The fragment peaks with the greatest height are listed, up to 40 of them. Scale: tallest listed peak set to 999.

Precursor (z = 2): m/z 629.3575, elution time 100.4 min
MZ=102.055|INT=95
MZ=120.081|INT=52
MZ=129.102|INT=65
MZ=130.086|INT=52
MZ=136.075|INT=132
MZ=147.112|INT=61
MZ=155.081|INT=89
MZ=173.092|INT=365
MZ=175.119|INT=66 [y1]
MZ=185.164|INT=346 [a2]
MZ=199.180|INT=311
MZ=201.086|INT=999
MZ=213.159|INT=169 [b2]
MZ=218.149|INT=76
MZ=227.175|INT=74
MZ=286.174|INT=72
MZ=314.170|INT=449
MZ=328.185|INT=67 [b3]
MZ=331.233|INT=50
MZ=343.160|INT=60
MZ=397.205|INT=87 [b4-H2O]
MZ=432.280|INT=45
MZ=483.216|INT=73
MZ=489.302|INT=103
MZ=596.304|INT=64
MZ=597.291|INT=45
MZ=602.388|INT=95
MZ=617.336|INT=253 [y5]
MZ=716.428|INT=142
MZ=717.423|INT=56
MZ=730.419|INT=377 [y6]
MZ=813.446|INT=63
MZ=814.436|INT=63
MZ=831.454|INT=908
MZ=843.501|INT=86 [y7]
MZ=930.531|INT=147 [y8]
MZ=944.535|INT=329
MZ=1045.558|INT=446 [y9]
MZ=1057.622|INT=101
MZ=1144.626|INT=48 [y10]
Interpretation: IVDSILSQNLR
Est. probability: 90%
Theoretical neutral mass: 1256.7089 Da
Error: -6.7 ppm
Explained intensity: 29%
Cleavages seen: 7 of 10
Observed mass: 1256.700 Da
Order not shown by the fragments: S7-L10

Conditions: The sample was sourced from Saccharomyces cerevisiae. Sample details: material: whole cell lysate, affinity pulldown eluate; medium: YPD; time: mid-exponential phase. enzyme=trypsin. The peptides were measured on Q Exactive.